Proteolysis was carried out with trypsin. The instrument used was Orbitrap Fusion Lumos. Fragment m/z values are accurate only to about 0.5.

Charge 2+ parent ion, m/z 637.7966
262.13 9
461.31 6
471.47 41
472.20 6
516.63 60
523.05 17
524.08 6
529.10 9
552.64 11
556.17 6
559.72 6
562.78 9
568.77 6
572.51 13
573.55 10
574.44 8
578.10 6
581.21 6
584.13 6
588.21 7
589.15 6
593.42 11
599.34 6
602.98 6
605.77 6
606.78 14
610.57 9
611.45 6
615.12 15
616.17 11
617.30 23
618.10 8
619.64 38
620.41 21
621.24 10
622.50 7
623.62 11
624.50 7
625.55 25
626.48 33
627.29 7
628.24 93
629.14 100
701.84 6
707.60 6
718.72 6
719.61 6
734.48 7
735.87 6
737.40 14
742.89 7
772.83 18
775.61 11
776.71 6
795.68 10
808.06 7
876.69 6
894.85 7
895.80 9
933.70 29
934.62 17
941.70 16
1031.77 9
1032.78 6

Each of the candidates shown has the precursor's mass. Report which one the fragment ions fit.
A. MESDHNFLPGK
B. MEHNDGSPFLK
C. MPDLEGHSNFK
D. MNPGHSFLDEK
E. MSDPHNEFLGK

Option E, MSDPHNEFLGK. Matches among the b and y ions: 1 for A, 2 for B, 2 for C, 2 for D and 6 for E.

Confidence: good, 95%
Fragment matches:
- y8^2, 471.47
- y9^2, 529.10
- y10^2, 572.51
- y5, 593.42
- precursor-18^2, 629.14
- y8, 941.70